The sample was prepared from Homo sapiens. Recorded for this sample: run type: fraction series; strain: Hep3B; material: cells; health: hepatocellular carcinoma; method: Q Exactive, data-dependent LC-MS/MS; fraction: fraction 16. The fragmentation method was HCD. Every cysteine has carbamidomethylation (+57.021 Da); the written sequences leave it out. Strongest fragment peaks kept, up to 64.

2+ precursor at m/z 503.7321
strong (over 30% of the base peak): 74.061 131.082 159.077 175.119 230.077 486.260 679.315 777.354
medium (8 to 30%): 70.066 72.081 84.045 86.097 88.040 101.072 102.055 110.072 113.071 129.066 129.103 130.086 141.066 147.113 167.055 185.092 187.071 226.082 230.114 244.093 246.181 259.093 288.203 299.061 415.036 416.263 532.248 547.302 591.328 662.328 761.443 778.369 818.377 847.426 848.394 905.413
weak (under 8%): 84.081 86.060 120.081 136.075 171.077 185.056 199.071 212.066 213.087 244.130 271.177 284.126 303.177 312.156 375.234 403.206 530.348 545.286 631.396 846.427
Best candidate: TGADDMQIR (probable)
PTMs: none
Molecular formula: C39H67N13O16S
Calculated monoisotopic mass: 1005.4549 Da
Precursor mass error: -5.3 ppm
Cleavages seen: 8 of 8
Source protein: Coatomer subunit beta' (COPB2, P35606)
Stretches of unproven order: none
Labelled peaks: 159.077 is b2, 74.061 is a1, 175.119 is y1, 131.082 is a2, 777.354 is y6, 86.097 is L/I immonium, 848.394 is y7, 905.413 is y8, 662.328 is y5, 141.066 is b2-H2O, 547.302 is y4, 101.072 is Q immonium, 187.071 is internal AD, 84.045 is Q-NH3 immonium, 416.263 is y3, 288.203 is y2, 129.066 is internal GA, 244.093 is internal GAD, 230.114 is b3, 88.040 is D immonium, 271.177 is y2-NH3